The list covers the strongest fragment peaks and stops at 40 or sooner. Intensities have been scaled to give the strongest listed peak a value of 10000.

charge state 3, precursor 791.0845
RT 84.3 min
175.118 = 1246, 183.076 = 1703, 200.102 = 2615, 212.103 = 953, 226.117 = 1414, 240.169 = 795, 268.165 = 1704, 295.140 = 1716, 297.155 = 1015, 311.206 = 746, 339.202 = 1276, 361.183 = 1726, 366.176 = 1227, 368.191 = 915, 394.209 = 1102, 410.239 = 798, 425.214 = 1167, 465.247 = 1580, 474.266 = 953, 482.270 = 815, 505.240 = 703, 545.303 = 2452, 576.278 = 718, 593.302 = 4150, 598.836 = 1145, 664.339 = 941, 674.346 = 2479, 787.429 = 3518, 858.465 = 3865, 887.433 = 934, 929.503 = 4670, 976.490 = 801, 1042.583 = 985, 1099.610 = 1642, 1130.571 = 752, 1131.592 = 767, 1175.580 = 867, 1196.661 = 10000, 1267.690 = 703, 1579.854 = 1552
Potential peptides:
  AQPAGPAAQPGGTAPGLAALQ[Deamidated]ALGER [confident]
Bonds covered: 19 of 25
Annotation: y_1 = 175.118 | b_2-NH3 = 183.076 | b_2 = 200.102 | int(PGG) = 212.103 | int(QP) = 226.117 | int(PGL) = 268.165 | b_3 = 297.155 | int(APGL) = 339.202 | y_3 = 361.183 | b_4 = 368.191 | int(PAGPA) = 394.209 | int(PGLAA) = 410.239 | b_5 = 425.214 | int(PAAQP) = 465.247 | y_4 = 474.266 | b_6-NH3 = 505.240 | y_5 = 545.303 | b_7-NH3 = 576.278 | b_7 = 593.302 | y_12^2+ = 598.836 | b_8 = 664.339 | y_6 = 674.346 | y_7 = 787.429 | y_8 = 858.465 | y_9 = 929.503 | y_10 = 1042.583 | y_11 = 1099.610 | b_14 = 1175.580 | y_12 = 1196.661 | y_13 = 1267.690 | y_17 = 1579.854

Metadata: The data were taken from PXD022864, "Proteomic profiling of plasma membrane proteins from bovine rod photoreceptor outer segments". The study covers Bos taurus and Mus musculus. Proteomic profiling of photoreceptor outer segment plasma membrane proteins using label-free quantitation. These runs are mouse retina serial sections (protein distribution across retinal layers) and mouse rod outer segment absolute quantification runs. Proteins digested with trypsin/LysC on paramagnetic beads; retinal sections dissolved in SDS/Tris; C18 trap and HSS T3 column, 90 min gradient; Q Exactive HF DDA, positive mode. Sample conditions: material: retina serial section; section number: 2. The enzyme used for digestion was trypsin. Data were collected with HCD fragmentation on Q Exactive HF.